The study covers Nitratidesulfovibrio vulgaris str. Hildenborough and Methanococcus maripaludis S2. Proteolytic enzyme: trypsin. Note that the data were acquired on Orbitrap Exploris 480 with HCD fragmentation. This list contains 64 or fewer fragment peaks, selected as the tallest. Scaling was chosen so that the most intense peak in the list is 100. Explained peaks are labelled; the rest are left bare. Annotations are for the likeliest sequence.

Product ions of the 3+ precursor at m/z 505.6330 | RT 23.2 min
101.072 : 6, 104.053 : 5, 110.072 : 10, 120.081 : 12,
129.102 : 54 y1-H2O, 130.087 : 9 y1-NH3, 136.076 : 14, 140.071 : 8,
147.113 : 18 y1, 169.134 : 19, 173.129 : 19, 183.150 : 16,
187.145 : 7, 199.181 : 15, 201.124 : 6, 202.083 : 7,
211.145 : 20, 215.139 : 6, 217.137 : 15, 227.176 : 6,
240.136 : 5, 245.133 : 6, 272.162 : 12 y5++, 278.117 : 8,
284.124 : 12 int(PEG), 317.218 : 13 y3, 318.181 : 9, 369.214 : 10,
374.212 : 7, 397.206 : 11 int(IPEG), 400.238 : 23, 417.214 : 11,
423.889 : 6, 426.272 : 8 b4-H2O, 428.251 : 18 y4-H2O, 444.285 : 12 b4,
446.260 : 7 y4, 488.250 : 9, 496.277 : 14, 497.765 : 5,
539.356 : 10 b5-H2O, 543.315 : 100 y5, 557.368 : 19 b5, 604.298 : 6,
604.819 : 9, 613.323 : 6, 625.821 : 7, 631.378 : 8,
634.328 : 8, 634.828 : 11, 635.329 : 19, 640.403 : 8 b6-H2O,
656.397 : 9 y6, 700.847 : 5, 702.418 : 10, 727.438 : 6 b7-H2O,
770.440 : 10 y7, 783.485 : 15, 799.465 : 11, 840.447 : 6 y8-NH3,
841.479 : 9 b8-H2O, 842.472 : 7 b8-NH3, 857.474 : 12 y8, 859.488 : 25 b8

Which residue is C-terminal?
K = lysine.

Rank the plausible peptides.
KTITITSNIPEGIK (high, 99%)

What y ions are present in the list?
y1, y3, y4, y5, y6, y7 and y8.